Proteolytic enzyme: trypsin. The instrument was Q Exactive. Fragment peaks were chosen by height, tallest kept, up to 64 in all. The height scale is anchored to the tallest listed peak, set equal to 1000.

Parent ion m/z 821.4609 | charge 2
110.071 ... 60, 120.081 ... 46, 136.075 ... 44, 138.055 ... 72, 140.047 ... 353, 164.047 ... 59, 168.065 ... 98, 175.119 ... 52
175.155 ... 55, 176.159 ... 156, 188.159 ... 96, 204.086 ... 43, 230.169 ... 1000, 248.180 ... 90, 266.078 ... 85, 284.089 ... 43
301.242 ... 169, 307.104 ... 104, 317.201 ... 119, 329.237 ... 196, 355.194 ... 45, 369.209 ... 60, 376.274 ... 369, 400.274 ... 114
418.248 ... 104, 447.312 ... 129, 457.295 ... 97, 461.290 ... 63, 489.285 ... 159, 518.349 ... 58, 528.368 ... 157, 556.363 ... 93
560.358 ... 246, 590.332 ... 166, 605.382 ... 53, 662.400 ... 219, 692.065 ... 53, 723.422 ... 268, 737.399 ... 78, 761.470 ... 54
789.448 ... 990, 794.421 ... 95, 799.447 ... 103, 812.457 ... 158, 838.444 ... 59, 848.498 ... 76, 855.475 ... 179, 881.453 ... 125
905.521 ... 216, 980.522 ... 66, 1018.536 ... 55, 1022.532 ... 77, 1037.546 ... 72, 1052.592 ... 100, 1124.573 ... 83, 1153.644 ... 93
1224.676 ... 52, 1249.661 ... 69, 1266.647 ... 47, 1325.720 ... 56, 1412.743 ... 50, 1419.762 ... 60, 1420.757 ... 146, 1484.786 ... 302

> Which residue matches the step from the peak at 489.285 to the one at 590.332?
Observed difference: 101.047. Matching residue: threonine (T). Residue mass: 101.048.

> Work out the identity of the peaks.
imm F (120.081) | whole tag (230.169) | b_1 (317.201) | y_1 (376.274) | b_2 (418.248) | y_2 (447.312) | a_3 (461.290) | b_3 (489.285) | y_3 (518.349) | b_4 (590.332) | y_4 (605.382) | y_5 (662.400) | b_5 (737.399) | y_6 (761.470) | b_6 (794.421) | p-H2O^2 (812.457) | y_7 (848.498) | b_7 (881.453) | y_8 (905.521) | b_8 (980.522) | b_9 (1037.546) | y_9 (1052.592) | b_10 (1124.573) | y_10 (1153.644) | y_11 (1224.676) | b_12 (1266.647) | y_12 (1325.720)

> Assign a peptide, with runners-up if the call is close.
[+229.1629]-STATFGSVGSAAK[+229.1629] (99%)

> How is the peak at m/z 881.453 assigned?
At m/z 881.453 the ion is b_7, which denotes the first 7 residues (STATFGS), charge 1+.

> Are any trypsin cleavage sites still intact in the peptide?
None.

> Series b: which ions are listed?
b1, b2, b3, b4, b5, b6, b7, b8, b9, b10 and b12.

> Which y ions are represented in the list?
y1, y2, y3, y4, y5, y6, y7, y8, y9, y10, y11 and y12.